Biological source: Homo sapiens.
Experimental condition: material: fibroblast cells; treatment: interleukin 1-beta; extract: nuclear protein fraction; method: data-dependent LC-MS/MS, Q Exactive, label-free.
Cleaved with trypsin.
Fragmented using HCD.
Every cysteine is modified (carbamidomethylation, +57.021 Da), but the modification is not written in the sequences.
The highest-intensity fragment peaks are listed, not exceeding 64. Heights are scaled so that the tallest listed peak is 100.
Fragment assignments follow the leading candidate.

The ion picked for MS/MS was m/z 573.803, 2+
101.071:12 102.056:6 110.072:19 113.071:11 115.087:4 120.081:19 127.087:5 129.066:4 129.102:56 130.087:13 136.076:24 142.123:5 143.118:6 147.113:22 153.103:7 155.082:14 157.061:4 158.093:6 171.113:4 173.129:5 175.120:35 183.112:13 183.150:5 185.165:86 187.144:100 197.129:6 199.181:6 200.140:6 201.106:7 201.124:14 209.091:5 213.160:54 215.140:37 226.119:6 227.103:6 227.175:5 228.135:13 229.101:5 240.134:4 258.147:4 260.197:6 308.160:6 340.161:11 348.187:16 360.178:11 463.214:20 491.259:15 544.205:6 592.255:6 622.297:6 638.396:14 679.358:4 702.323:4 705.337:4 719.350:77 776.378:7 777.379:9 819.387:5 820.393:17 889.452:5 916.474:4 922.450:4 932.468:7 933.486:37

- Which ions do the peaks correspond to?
  102.056 Imm-E, 129.102 y1-H2O, 130.087 y1-NH3, 147.113 y1, 187.144 a2, 197.129 b2-H2O, 215.140 b2, 348.187 y3, 463.214 y4, 592.255 y5, 705.337 y6, 819.387 y7, 932.468 y8

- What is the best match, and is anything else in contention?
  TILNLEN(deam)SNK
Confidence: probable
Next best: none